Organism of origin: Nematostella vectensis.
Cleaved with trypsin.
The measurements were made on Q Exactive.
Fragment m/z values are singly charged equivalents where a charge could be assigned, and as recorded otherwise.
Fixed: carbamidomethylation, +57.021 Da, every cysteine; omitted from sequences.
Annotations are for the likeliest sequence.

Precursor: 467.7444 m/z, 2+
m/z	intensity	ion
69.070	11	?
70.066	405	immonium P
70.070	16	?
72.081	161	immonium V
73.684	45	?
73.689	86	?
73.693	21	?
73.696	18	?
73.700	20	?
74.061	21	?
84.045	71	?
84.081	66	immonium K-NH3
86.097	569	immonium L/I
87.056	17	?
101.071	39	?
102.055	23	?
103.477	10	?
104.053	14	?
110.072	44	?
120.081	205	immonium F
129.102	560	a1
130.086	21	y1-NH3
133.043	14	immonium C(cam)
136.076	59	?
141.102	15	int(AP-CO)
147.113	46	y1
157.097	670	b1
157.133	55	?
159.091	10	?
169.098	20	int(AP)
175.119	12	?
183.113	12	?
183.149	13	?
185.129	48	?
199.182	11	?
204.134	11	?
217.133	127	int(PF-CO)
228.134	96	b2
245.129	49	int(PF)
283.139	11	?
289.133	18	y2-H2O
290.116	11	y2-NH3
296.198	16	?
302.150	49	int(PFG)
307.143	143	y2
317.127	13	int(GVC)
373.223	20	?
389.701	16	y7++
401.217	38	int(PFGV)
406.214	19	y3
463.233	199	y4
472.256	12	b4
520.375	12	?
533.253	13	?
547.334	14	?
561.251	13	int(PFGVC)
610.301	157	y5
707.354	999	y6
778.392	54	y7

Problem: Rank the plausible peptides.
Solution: (carb)-LAPFGVCK
Confidence: 90%
Other candidates: -